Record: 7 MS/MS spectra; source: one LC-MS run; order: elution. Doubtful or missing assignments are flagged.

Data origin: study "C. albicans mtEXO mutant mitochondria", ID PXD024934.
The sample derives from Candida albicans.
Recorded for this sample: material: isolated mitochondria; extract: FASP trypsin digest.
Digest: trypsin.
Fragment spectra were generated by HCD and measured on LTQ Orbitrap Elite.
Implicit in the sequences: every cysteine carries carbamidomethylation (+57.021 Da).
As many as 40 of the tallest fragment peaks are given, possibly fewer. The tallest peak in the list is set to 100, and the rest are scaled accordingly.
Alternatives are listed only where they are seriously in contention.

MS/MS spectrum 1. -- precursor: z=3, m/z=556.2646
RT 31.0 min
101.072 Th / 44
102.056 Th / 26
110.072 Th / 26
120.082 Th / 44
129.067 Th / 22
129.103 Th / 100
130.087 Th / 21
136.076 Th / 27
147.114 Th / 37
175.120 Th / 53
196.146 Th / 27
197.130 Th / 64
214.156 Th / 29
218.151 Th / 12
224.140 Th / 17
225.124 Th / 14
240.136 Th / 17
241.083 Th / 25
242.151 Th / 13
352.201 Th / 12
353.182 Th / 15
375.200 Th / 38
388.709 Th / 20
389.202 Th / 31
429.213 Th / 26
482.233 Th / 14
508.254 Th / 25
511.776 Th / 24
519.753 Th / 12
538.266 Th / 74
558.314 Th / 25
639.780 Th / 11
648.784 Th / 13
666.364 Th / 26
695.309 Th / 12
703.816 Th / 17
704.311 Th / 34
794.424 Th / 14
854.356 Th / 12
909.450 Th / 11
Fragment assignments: 101.072 a1; 102.056 imm. E; 136.076 imm. Y; 175.120 y1; 214.156 a2; 224.140 b2-H2O; 225.124 b2-NH3; 242.151 b2; 352.201 b3-H2O; 353.182 b3-NH3; 375.200 y3; 388.709 y6-H2O++; 389.202 y6-NH3++; 482.233 b4-NH3; 519.753 y8++; 538.266 y4; 639.780 y10-H2O++; 648.784 y10++; 666.364 y5; 703.816 y11-H2O++; 704.311 y11-NH3++; 794.424 y6; 854.356 b7-H2O; 909.450 y7
Proposed sequence: QLQEEEDQKYAER via the M+1 peak
How sure: very strong

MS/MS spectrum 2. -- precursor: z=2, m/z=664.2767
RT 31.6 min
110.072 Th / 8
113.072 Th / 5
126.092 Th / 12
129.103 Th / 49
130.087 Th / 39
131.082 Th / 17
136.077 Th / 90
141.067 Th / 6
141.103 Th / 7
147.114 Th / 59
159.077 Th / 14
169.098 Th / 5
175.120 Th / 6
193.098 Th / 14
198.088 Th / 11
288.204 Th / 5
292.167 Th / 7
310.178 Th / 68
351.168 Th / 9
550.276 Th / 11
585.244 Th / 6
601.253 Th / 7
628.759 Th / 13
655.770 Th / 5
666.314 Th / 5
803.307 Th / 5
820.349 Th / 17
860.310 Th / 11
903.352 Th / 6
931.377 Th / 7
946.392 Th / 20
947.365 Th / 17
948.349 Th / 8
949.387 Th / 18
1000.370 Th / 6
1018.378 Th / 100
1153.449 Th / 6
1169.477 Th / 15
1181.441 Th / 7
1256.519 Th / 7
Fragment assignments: 129.103 y1-H2O; 130.087 y1-NH3; 131.082 a2; 136.077 imm. Y; 141.067 b2-H2O; 147.114 y1; 159.077 b2; 198.088 b3-H2O; 292.167 y2-H2O; 310.178 y2; 585.244 y10++; 628.759 y11++; 655.770 p-NH3++; 820.349 y7; 931.377 y8-H2O; 949.387 y8; 1000.370 b10-H2O; 1018.378 b10; 1153.449 a11; 1169.477 y10; 1181.441 b11; 1256.519 y11
Proposed sequence: ASGYESATNDYK with a sodium ion in place of a proton (+21.982 Da) (unlocalised)
How sure: strong

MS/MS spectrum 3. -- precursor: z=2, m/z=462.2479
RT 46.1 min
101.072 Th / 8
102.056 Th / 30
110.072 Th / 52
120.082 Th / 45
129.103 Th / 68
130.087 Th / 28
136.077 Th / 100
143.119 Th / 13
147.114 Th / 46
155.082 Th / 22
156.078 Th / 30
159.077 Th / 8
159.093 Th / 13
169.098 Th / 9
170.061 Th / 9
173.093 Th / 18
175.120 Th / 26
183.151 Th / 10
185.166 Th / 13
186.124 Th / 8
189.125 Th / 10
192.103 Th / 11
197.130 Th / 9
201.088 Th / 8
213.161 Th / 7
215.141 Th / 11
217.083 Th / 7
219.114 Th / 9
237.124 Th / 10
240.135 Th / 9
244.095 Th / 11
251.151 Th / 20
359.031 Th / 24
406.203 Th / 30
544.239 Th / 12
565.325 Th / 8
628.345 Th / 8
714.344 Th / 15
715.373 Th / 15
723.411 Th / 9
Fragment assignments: -
Proposed sequence: unknown

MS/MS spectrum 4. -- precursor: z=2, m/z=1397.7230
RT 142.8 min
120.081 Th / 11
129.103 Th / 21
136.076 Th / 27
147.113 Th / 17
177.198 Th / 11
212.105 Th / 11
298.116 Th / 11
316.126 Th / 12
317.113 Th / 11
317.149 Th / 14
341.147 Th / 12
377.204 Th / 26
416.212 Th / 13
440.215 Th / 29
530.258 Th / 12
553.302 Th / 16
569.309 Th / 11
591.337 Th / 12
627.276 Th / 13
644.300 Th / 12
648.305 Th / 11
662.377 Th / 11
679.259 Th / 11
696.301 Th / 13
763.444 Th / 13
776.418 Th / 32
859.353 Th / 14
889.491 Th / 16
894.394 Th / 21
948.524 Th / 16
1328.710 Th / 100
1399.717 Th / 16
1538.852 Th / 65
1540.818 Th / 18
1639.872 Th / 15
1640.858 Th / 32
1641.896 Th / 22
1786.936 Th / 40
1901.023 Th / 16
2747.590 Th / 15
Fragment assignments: 120.081 imm. F; 129.103 y1-H2O; 136.076 imm. Y; 147.113 y1; 212.105 int PN; 298.116 int NNS-H2O; 316.126 int NNS; 317.149 b3; 341.147 int PNE; 377.204 y3; 416.212 b4; 440.215 int PNEV; 530.258 b5; 553.302 int PNEVI; 591.337 y5; 627.276 b6-NH3; 644.300 b6; 662.377 y6; 776.418 y7; 889.491 y8; 894.394 b8; 1328.710 y12; 1538.852 y14; 1639.872 y15; 1786.936 y16
Proposed sequence: TTNVNNSYIFTPIPNEVINATITEK via the M+1 peak
How sure: very strong

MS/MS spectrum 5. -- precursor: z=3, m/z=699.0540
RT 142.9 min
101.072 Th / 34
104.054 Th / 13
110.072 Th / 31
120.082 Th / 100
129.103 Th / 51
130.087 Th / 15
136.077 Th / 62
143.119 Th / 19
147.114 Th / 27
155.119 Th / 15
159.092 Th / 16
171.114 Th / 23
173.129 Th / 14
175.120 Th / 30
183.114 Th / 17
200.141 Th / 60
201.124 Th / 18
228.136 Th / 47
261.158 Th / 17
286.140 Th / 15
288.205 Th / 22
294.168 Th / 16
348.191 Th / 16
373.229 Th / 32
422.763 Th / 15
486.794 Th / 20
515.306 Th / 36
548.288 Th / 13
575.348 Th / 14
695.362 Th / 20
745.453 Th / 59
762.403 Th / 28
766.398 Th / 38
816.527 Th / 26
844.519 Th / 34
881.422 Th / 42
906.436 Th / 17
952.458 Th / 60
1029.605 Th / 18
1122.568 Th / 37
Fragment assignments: 101.072 imm. Q; 104.054 imm. M; 110.072 imm. H; 120.082 imm. F; 143.119 int LG-CO; 171.114 int LG; 175.120 y1; 200.141 int VQ-CO; 228.136 int VQ; 288.205 y2; 294.168 b2; 373.229 b7++; 422.763 b8++; 486.794 b9++; 515.306 b10++; 548.288 y4; 575.348 b5; 695.362 y5; 745.453 b7; 766.398 y6; 816.527 a8; 844.519 b8; 881.422 y7; 952.458 y8; 1029.605 b10; 1122.568 y10
Proposed sequence: HRPIALGVQGLADAFMELR via the M+1 peak
How sure: very strong

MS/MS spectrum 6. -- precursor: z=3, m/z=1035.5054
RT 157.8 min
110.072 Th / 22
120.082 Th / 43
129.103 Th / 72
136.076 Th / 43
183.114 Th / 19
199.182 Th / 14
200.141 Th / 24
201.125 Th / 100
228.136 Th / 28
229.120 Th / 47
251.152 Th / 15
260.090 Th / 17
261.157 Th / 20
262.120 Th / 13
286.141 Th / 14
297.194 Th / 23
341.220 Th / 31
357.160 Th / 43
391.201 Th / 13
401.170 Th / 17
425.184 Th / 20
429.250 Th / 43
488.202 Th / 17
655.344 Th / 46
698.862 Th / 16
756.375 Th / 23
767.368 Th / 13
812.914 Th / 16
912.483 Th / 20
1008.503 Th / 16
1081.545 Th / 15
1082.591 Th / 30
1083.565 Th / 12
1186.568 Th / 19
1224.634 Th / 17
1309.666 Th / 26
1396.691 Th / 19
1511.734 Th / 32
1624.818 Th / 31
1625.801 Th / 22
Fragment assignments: 120.082 imm. F; 136.076 imm. Y; 200.141 int AK; 201.125 a2; 228.136 int QV; 229.120 b2; 260.090 int GDS; 261.157 y2; 262.120 int FN; 286.141 b3; 297.194 int PAK; 357.160 int PMQ; 391.201 int NYI; 401.170 b4; 425.184 int FNY; 429.250 y4; 488.202 b5; 655.344 y6; 698.862 y14++; 756.375 y15++; 767.368 y7-NH3; 812.914 y16++; 912.483 y8; 1081.545 y20++; 1082.591 y10; 1511.734 y15; 1624.818 y16
Proposed sequence: DLGDSPMQVFNYILN(deam)GDAAAVKEPEPAKN
How sure: strong

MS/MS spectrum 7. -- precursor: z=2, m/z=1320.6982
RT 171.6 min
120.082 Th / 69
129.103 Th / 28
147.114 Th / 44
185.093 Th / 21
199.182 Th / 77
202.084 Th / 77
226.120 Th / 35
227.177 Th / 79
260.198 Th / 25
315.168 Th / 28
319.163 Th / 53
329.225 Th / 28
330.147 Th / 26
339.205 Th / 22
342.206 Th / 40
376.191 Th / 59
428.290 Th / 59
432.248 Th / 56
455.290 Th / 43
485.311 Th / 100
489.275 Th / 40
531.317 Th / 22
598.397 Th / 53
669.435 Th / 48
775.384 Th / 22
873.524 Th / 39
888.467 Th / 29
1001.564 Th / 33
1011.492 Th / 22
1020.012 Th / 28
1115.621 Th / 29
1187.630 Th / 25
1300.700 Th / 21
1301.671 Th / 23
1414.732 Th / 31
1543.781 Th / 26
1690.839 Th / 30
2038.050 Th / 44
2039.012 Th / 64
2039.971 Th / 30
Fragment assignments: 120.082 imm. F; 129.103 y1-H2O; 147.114 y1; 185.093 int PS; 199.182 a2; 226.120 int GPA; 227.177 b2; 260.198 y2; 339.205 int ALGP; 342.206 int LLD; 376.191 int LDF; 428.290 y4; 455.290 b4; 485.311 y5; 489.275 int LLDF; 598.397 y6; 669.435 y7; 873.524 y9; 1001.564 y10; 1115.621 y11; 1300.700 y13; 1414.732 y14; 1543.781 y15; 1690.839 y16; 2038.050 y19
Proposed sequence: LLLDFPSYFENNANQGFALGPALK via the M+1 peak
How sure: strong